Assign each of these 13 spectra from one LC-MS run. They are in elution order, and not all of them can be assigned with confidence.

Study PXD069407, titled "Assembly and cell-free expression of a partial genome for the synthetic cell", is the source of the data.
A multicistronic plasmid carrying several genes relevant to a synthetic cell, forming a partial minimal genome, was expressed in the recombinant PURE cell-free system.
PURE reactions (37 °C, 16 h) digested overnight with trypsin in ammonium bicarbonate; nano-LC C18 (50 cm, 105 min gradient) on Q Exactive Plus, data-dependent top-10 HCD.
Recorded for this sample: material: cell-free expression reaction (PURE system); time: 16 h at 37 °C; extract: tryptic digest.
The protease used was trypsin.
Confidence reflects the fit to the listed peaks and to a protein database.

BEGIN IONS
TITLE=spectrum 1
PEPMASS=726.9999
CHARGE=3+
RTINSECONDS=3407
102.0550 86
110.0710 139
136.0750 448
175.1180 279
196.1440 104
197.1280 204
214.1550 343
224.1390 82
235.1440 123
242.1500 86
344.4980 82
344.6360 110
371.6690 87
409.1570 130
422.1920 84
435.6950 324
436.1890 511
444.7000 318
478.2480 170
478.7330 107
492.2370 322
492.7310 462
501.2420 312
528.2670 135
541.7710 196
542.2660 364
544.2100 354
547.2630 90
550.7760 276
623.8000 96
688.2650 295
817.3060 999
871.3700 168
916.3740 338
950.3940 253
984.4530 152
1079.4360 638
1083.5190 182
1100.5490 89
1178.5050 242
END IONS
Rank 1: QLAHDGHELVYVPC(+305.07)HR - 40%
Annotated peaks: [(817.3060, "y4"), (1079.4360, "y6"), (436.1890, "b8-NH3^2+"), (492.7310, "b9-NH3^2+"), (136.0750, "immonium Y"), (542.2660, "b10-NH3^2+"), (214.1550, "a2"), (916.3740, "y5"), (435.6950, "b8-H2O^2+"), (492.2370, "b9-H2O^2+"), (444.7000, "b8^2+"), (501.2420, "b9^2+"), (175.1180, "y1"), (550.7760, "b10^2+"), (1178.5050, "y7"), (197.1280, "int(VP)"), (541.7710, "b10-H2O^2+"), (1083.5190, "b10-NH3"), (871.3700, "b8-NH3"), (984.4530, "b9-NH3"), (110.0710, "immonium H"), (409.1570, "y4^2+"), (623.8000, "b11-NH3^2+"), (547.2630, "b5-H2O"), (1100.5490, "b10"), (371.6690, "b7-NH3^2+"), (102.0550, "immonium E"), (242.1500, "b2"), (224.1390, "b2-H2O")]

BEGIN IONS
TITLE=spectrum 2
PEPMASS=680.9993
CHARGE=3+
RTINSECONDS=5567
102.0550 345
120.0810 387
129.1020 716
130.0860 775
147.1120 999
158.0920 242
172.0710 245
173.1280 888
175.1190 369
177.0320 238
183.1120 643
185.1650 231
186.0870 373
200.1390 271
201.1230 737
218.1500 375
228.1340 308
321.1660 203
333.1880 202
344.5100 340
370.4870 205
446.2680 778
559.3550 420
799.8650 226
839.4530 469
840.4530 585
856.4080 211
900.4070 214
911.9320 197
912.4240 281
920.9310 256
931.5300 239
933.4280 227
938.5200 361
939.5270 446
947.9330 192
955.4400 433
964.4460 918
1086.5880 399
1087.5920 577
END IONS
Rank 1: ISELSEGQIDTLRDEVAK with a potassium ion in place of a proton (+37.956 Da) (unlocalised) - 40%
Annotated peaks: [(147.1120, "y1"), (964.4460, "y17^2+"), (173.1280, "a2"), (446.2680, "y4"), (130.0860, "y1-NH3"), (201.1230, "b2"), (129.1020, "y1-H2O"), (183.1120, "b2-H2O"), (955.4400, "y17-H2O^2+"), (218.1500, "y2"), (186.0870, "int(GQ)"), (102.0550, "immonium E"), (912.4240, "b16^2+"), (200.1390, "y2-H2O"), (920.9310, "y16^2+"), (158.0920, "int(GQ-CO)"), (931.5300, "y8"), (799.8650, "y14^2+"), (856.4080, "y15^2+"), (911.9320, "y16-H2O^2+"), (947.9330, "b17^2+")]

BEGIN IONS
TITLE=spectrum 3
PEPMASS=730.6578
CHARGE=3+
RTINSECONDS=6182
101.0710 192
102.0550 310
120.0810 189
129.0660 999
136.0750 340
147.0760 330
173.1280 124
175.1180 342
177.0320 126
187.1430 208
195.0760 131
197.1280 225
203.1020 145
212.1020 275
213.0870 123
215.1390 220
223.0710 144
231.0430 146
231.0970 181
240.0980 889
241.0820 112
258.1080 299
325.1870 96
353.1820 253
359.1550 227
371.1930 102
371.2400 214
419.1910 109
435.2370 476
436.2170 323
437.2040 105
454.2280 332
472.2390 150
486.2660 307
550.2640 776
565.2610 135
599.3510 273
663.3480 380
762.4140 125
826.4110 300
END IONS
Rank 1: EQLTEQLNC(+305.07)YLDLM(+15.99)R - 85%
Elemental formula: C89H144N24O34S3; From protein: Glycerol-3-phosphate acyltransferase (plsB, P58130); Position in protein: 543-557
Annotated peaks: [(240.0980, "b2-H2O"), (550.2640, "y4"), (435.2370, "y3"), (663.3480, "y5"), (175.1180, "y1"), (136.0750, "immonium Y"), (454.2280, "b4-H2O"), (102.0550, "a1"), (486.2660, "y4-CH4SO"), (826.4110, "y6"), (258.1080, "b2"), (599.3510, "y5-CH4SO"), (353.1820, "b3-H2O"), (359.1550, "int(TEQ)"), (197.1280, "int(LT-H2O)"), (215.1390, "int(LT)"), (371.2400, "y3-CH4SO"), (187.1430, "int(LT-CO)"), (101.0710, "immonium Q"), (231.0970, "int(TE)"), (472.2390, "b4"), (203.1020, "int(TE-CO)"), (762.4140, "y6-CH4SO"), (213.0870, "int(TE-H2O)"), (241.0820, "b2-NH3"), (371.1930, "b3")]

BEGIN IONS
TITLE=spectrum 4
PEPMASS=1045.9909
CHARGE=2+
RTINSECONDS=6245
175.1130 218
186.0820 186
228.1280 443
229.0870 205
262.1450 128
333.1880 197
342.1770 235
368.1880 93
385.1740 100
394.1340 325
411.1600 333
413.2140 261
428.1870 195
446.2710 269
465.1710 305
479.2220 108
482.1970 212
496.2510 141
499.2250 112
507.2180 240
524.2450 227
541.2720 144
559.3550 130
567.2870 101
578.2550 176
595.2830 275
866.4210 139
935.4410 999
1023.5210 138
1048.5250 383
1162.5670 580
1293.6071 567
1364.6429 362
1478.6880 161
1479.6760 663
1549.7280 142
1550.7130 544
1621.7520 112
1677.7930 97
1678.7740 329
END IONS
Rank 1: INNAGAAN(-17.03)AM(+15.99)NLCCTALLASR - 20%; INNAGAANAM(+15.99)N(-17.03)LCCTALLASR - 15%
Same sequence; the site is what is uncertain.
Annotated peaks (first sequence): [(1479.6760, "y14"), (1293.6071, "y12-H2O"), (1550.7130, "y15"), (1364.6429, "y13-H2O"), (1678.7740, "y17"), (595.2830, "b7-NH3"), (446.2710, "y4"), (413.2140, "b4"), (342.1770, "b3"), (524.2450, "b6-NH3"), (333.1880, "y3"), (541.2720, "b6"), (559.3550, "y5"), (1621.7520, "y16")]

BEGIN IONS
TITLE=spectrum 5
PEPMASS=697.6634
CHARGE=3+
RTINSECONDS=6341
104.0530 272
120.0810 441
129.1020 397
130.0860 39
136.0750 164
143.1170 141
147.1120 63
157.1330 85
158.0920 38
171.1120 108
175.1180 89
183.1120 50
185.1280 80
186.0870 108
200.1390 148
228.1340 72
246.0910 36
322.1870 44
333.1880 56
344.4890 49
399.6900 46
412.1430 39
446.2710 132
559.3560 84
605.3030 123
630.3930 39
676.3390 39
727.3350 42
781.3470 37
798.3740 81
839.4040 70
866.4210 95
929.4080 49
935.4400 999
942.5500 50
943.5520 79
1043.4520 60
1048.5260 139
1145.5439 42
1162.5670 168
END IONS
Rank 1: INN(-17.03)AGAANAM(+15.99)NLCCTALLASR - 10%; INNAGAAN(-17.03)AM(+15.99)NLCCTALLASR - 10%; INNAGAANAM(+15.99)N(-17.03)LCCTALLASR - 10%
Same sequence; the site is what is uncertain.
Annotated peaks (first sequence): [(104.0530, "immonium M"), (200.1390, "a2"), (446.2710, "y4"), (175.1180, "y1"), (559.3560, "y5"), (228.1340, "b2"), (839.4040, "y17-H2O^2+"), (333.1880, "y3"), (630.3930, "y6"), (158.0920, "y1-NH3")]

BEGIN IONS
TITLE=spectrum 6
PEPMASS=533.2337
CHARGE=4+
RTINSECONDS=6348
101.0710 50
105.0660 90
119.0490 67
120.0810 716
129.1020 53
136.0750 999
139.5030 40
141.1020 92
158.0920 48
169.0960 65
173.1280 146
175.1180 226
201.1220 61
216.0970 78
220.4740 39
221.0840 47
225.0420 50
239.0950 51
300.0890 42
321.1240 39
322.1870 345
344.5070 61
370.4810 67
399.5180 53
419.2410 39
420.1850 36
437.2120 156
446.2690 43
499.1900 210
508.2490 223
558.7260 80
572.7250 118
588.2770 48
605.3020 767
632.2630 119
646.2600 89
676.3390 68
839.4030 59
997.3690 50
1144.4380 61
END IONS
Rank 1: ISQSVDDVDFFYAPADFR plus a calcium ion in place of two protons (+37.947 Da), site not determined - 90%
From protein: CDP-diacylglycerol--serine O-phosphatidyltransferase PssA (pssA, P23830); Position in protein: 20-37
Annotated peaks: [(136.0750, "immonium Y"), (605.3020, "y5"), (120.0810, "immonium F"), (322.1870, "y2"), (175.1180, "y1"), (508.2490, "y4"), (437.2120, "y3"), (173.1280, "a2"), (141.1020, "int(AP-CO)"), (216.0970, "int(SQ)"), (676.3390, "y6"), (169.0960, "int(AP)"), (1144.4380, "b10"), (201.1220, "b2"), (839.4030, "y7"), (997.3690, "b9"), (101.0710, "immonium Q"), (158.0920, "y1-NH3"), (588.2770, "y5-NH3"), (420.1850, "y3-NH3")]

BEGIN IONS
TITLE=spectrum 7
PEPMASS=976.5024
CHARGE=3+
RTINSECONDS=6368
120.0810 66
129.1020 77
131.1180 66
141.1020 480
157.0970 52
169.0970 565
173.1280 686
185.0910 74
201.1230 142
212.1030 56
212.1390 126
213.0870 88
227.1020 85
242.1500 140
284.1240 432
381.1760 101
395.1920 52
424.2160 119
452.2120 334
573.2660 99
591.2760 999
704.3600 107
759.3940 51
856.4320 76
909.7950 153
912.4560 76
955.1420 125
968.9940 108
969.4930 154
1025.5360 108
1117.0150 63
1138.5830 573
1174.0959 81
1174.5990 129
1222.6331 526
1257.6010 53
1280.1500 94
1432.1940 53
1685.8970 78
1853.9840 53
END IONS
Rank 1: SIPADPAPELGLDTSRPIMYVLPYN(-17.03)SK - 35%
Annotated peaks: [(591.2760, "y5"), (173.1280, "a2"), (1138.5830, "y20^2+"), (169.0970, "int(PA)"), (1222.6331, "y22^2+"), (141.1020, "int(PA-CO)"), (284.1240, "int(PAD)"), (452.2120, "int(PADPA)"), (969.4930, "y17^2+ isotope"), (909.7950, "y25^3+"), (201.1230, "b2"), (1174.5990, "y21^2+ isotope"), (1025.5360, "y18^2+"), (968.9940, "y17^2+"), (704.3600, "y6"), (381.1760, "int(PADP)"), (573.2660, "y5-H2O"), (1280.1500, "y23^2+"), (213.0870, "int(DP)"), (227.1020, "int(PE)"), (1174.0959, "y21^2+"), (129.1020, "y1-H2O"), (185.0910, "int(DP-CO)"), (395.1920, "int(PAPE)")]

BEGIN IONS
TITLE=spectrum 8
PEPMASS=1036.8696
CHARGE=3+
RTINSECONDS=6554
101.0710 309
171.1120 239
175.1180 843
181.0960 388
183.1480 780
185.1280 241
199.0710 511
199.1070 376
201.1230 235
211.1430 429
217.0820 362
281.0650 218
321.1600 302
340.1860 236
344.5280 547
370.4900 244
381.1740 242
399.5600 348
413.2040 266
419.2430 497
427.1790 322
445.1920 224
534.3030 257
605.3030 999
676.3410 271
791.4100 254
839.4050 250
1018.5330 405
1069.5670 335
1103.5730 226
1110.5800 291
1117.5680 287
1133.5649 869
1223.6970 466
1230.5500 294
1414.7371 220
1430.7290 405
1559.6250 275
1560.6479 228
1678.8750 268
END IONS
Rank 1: ESIDPIEAVRPAWLTPTVN(+0.98)NIAADLM(+15.99)VR - 90%
Elemental formula: C137H222N36O44S; From protein: Glycerol-3-phosphate acyltransferase (plsB, P58130); Position in protein: 488-515
Annotated peaks: [(1133.5649, "y10"), (175.1180, "y1"), (199.0710, "b2-H2O"), (1018.5330, "y9"), (1430.7290, "y13"), (217.0820, "b2"), (1069.5670, "y19-NH3^2+"), (427.1790, "b4-H2O"), (1110.5800, "b10"), (1678.8750, "b15"), (413.2040, "int(SIDP)"), (534.3030, "y4"), (791.4100, "y7"), (340.1860, "int(PIE)"), (445.1920, "b4")]

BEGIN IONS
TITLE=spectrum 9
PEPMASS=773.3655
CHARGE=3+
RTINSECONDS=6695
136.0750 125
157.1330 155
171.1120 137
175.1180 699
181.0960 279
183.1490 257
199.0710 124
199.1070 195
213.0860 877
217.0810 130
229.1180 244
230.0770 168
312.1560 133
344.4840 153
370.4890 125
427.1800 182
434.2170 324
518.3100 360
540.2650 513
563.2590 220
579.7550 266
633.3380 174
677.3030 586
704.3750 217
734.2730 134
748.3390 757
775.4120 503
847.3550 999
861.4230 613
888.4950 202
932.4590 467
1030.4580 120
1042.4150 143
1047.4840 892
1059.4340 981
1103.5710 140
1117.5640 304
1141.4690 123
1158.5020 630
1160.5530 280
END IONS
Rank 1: W(+31.99)DRDELPDVIDALANEMQR - 85%
Elemental formula: C97H152N28O36S; From protein: Glycerol-3-phosphate acyltransferase (plsB, P58130); Position in protein: 657-675
Annotated peaks: [(847.3550, "b6"), (1059.4340, "b8"), (1047.4840, "y9"), (213.0860, "int(PD)"), (748.3390, "y6"), (175.1180, "y1"), (1158.5020, "b9"), (861.4230, "y7"), (677.3030, "y5"), (540.2650, "int(PDVID)"), (932.4590, "y8"), (434.2170, "y3"), (579.7550, "b9^2+"), (229.1180, "int(ID)"), (563.2590, "y4"), (1042.4150, "b8-NH3"), (734.2730, "b5"), (312.1560, "int(PDV)"), (1141.4690, "b9-NH3"), (1030.4580, "y9-NH3")]

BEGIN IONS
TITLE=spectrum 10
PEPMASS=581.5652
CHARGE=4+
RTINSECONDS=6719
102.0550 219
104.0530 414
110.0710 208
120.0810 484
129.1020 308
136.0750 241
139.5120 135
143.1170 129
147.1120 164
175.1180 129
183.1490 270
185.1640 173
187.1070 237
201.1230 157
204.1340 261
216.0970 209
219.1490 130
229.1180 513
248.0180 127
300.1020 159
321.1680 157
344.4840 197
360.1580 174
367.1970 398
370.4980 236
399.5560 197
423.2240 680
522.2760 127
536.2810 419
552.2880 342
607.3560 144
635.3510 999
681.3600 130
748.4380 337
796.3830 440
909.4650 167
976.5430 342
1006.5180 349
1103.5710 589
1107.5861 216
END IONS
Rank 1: LHN(+0.98)GLVIVEMLPPIDVSQYGK - 90%
Elemental formula: C106H171N25O31S; From protein: 1-acyl-sn-glycerol-3-phosphate acyltransferase (plsC, P26647); Position in protein: 191-211
Annotated peaks: [(635.3510, "b6"), (423.2240, "int(PPID)"), (1103.5710, "y10"), (229.1180, "int(VE)"), (796.3830, "y7"), (536.2810, "b5"), (104.0530, "immonium M"), (367.1970, "y3"), (1006.5180, "y9"), (976.5430, "b9"), (552.2880, "y10^2+"), (748.4380, "b7"), (129.1020, "y1-H2O"), (204.1340, "y2"), (136.0750, "immonium Y"), (187.1070, "y2-NH3"), (102.0550, "immonium E"), (1107.5861, "b10"), (216.0970, "int(SQ)"), (110.0710, "immonium H"), (360.1580, "int(VEM)"), (909.4650, "y8"), (147.1120, "y1"), (201.1230, "int(VE-CO)"), (607.3560, "a6"), (681.3600, "y6")]

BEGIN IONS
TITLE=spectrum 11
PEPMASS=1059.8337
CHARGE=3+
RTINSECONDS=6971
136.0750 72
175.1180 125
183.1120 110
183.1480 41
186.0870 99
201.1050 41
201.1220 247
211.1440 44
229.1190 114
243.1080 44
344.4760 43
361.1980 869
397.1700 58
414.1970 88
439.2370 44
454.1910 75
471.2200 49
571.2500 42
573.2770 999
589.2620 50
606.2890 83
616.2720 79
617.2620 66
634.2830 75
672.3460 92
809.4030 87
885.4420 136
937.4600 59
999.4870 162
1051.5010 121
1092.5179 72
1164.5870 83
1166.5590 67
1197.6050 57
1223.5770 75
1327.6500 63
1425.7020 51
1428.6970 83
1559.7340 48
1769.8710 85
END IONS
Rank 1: N(+0.98)LGQGYVNFGEPMPLMTYLNQHVPDWR - 95%
Elemental formula: C144H209N37O41S2; From protein: Glycerol-3-phosphate acyltransferase (plsB, P58130); Position in protein: 461-487
Annotated peaks: [(573.2770, "y4"), (361.1980, "y2"), (201.1220, "a2"), (999.4870, "y16^2+"), (885.4420, "y14^2+"), (175.1180, "y1"), (229.1190, "b2"), (186.0870, "int(GQ)"), (672.3460, "y5"), (414.1970, "b4"), (809.4030, "y6"), (1769.8710, "y14"), (1428.6970, "y11"), (1164.5870, "y9"), (606.2890, "a6"), (616.2720, "b6-H2O"), (454.1910, "b5-NH3"), (634.2830, "b6"), (1092.5179, "y18^2+"), (136.0750, "immonium Y"), (1327.6500, "y10"), (937.4600, "y7"), (397.1700, "b4-NH3"), (471.2200, "b5"), (1559.7340, "y12"), (211.1440, "int(PL)"), (439.2370, "int(PMPL)"), (243.1080, "int(NQ)"), (183.1480, "int(PL-CO)")]

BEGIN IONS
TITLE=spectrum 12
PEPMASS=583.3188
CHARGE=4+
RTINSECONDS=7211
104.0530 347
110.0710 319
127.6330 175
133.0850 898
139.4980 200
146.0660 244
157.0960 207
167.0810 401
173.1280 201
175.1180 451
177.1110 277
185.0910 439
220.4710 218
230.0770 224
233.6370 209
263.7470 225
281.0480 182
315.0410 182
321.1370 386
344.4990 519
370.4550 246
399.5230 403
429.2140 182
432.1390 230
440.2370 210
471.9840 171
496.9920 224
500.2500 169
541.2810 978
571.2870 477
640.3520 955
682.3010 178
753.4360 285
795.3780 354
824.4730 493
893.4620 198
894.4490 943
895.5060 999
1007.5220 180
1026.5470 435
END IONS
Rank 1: NN(+0.98)IAHMLVLPSLMAAIVTQHR - 55%; N(+0.98)NIAHMLVLPSLMAAIVTQHR - 40%
Same sequence; the site is what is uncertain.
From protein: Glycerol-3-phosphate acyltransferase (plsB, P58130); Position in protein: 611-631
Annotated peaks (first sequence): [(895.5060, "y8"), (541.2810, "y4"), (640.3520, "y5"), (894.4490, "b8"), (824.4730, "y7"), (571.2870, "int(PSLMAA)"), (175.1180, "y1"), (185.0910, "int(PS)"), (1026.5470, "y9"), (167.0810, "int(PS-H2O)"), (795.3780, "b7"), (104.0530, "immonium M"), (110.0710, "immonium H"), (753.4360, "y6"), (230.0770, "b2"), (440.2370, "y3"), (157.0960, "int(PS-CO)"), (429.2140, "int(PSLM)"), (1007.5220, "b9"), (682.3010, "b6"), (500.2500, "int(PSLMA)")]

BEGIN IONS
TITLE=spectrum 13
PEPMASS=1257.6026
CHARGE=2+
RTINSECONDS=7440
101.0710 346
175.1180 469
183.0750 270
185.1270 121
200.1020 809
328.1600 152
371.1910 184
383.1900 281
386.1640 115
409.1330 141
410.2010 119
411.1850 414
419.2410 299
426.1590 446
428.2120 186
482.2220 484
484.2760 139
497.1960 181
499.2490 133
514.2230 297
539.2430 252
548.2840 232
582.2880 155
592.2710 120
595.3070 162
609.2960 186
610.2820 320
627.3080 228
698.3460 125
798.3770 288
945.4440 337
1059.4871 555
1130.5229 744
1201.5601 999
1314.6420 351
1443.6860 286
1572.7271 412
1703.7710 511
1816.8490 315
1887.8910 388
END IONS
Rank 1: AQQN(+0.98)AIALMEEIAANFSYEMIR - 95%
Elemental formula: C109H172N28O36S2; From protein: Glycerol-3-phosphate acyltransferase (plsB, P58130); Position in protein: 244-265
Annotated peaks: [(1201.5601, "y10"), (200.1020, "b2"), (1130.5229, "y9"), (1059.4871, "y8"), (1703.7710, "y14"), (175.1180, "y1"), (426.1590, "b4-NH3"), (1572.7271, "y13"), (1887.8910, "y16"), (1314.6420, "y11"), (101.0710, "immonium Q"), (945.4440, "y7"), (610.2820, "b6-NH3"), (1816.8490, "y15"), (419.2410, "y3"), (514.2230, "b5"), (798.3770, "y6"), (1443.6860, "y12"), (183.0750, "b2-NH3"), (548.2840, "y4"), (627.3080, "b6"), (609.2960, "b6-H2O"), (428.2120, "int(QN(+0.98)AI)"), (371.1910, "int(N(+0.98)AIA)"), (497.1960, "b5-NH3"), (328.1600, "b3"), (698.3460, "b7"), (185.1270, "int(AI)")]